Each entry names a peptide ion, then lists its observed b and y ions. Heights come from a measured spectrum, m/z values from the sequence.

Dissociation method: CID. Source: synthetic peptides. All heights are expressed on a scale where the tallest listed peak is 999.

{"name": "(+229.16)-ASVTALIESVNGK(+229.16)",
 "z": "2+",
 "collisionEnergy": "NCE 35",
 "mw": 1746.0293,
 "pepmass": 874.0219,
 "mz": [301.207,376.276,388.239,433.297,487.308,488.287,544.829,547.340,588.355,646.409,659.393,733.441,772.477,862.483,885.561,975.567,1014.603,1088.651,1101.635,1159.688,1200.704,1260.736,1314.747,1359.804,1371.768,1446.837],
 "abundance": [140,70,240,240,250,40,80,430,380,190,749,729,999,500,400,719,500,460,140,330,30,450,110,100,50,160],
 "annotation": ["b1","y1","b2","y2","b3","y7(2+)","y8(2+)","y3","b4","y4","b5","y5","b6","y6","b7","y7","b8","y8","b9","y9","b10","y10","b11","y11","b12","y12"]}

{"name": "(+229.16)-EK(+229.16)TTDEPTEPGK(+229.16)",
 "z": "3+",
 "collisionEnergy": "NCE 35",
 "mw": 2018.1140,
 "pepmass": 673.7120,
 "mz": [265.679,358.739,359.213,376.276,409.263,429.250,433.297,459.787,517.300,530.350,551.285,581.821,630.348,652.333,659.393,680.872,745.393,760.440,793.919,822.430,830.962,857.493,986.536,1033.593,1162.636,1489.779],
 "abundance": [20,20,20,80,10,50,50,30,839,410,10,220,260,999,250,40,420,40,10,20,30,150,130,40,30,20],
 "annotation": ["y3(2+)","b2(2+)","b1","y1","b3(2+)","y6(2+)","y2","b4(2+)","b5(2+)","y3","y8(2+)","b6(2+)","b7(2+)","y10(2+)","y4","b8(2+)","b9(2+)","y5","b10(2+)","b11(2+)","y11(2+)","y6","y7","b5","b6","b9"]}

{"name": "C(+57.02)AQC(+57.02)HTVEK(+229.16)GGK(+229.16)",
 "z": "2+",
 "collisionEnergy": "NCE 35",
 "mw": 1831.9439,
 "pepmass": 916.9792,
 "mz": [360.134,376.276,379.639,429.173,433.297,490.319,520.164,538.347,588.871,657.223,672.324,700.834,729.345,737.416,758.271,801.445,836.964,847.577,857.339,976.619,986.382,1075.688,1176.735,1313.794,1343.640,1400.661,1457.683,1473.825],
 "abundance": [90,979,30,50,180,190,30,30,70,160,140,350,999,310,240,599,500,240,450,110,110,170,50,150,100,60,280,140],
 "annotation": ["b3","y1","b6(2+)","b7(2+)","y2","y3","b4","y6(2+)","y7(2+)","b5","b9(2+)","b10(2+)","b11(2+)","y9(2+)","b6","y10(2+)","y11(2+)","y4","b7","y5","b8","y6","y7","y8","b9","b10","b11","y9"]}

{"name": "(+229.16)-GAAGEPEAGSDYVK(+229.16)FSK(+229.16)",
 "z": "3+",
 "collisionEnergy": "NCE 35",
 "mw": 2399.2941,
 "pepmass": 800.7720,
 "mz": [287.192,358.229,376.276,429.266,463.308,484.321,486.287,533.855,610.376,615.330,672.900,716.416,744.927,780.445,841.425,893.493,895.970,912.462,958.014,967.634,969.484,986.525,1013.020,1022.044,1056.516,1057.562,1066.703,1171.543,1229.766,1334.606,1433.675],
 "abundance": [20,40,40,50,60,70,50,30,120,999,30,40,60,190,100,390,150,40,20,90,90,110,50,120,10,30,40,270,30,20,30],
 "annotation": ["b1","b2","y1","b3","y2","y4(2+)","b4","y5(2+)","y3","b5","y7(2+)","y8(2+)","y9(2+)","y10(2+)","b7","y12(2+)","b14(2+)","b8","y13(2+)","y4","b9","y14(2+)","b16(2+)","y15(2+)","b10","y16(2+)","y5","b11","y6","b12","b13"]}

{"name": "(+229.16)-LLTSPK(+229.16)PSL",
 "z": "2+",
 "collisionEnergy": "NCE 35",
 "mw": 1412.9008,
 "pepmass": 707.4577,
 "mz": [316.187,343.254,429.268,456.338,479.792,536.334,549.868,557.386,598.394,641.910,644.418,673.445,741.471,770.497,857.529,958.577,1071.661,1098.729],
 "abundance": [210,759,80,619,120,260,999,380,30,30,480,60,20,440,180,270,210,20],
 "annotation": ["y3","b1","y6(2+)","b2","y7(2+)","y8(2+)","b6(2+)","b3","b7(2+)","b8(2+)","b4","y4","b5","y5","y6","y7","y8","b6"]}

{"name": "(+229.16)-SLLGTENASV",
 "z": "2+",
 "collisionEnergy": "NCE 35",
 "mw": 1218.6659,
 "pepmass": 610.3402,
 "mz": [205.118,276.155,390.198,430.286,519.241,543.370,600.392,677.310,701.440,790.394,830.482,944.525,1015.562,1102.594],
 "abundance": [214,24,71,119,71,999,48,119,143,95,214,143,619,24],
 "annotation": ["y2","y3","y4","b2","y5","b3","b4","y7","b5","y8","b6","b7","b8","b9"]}

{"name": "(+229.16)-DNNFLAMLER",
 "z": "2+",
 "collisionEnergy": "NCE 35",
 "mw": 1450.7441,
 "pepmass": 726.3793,
 "mz": [304.162,345.197,417.246,459.240,548.286,573.283,619.323,720.351,732.407,833.435,879.476,904.473,993.519,1035.513,1107.562,1148.597,1277.640],
 "abundance": [40,380,380,140,190,380,250,230,150,529,210,999,200,709,689,380,769],
 "annotation": ["y2","b1","y3","b2","y4","b3","y5","b4","y6","b5","y7","b6","y8","b7","y9","b8","b9"]}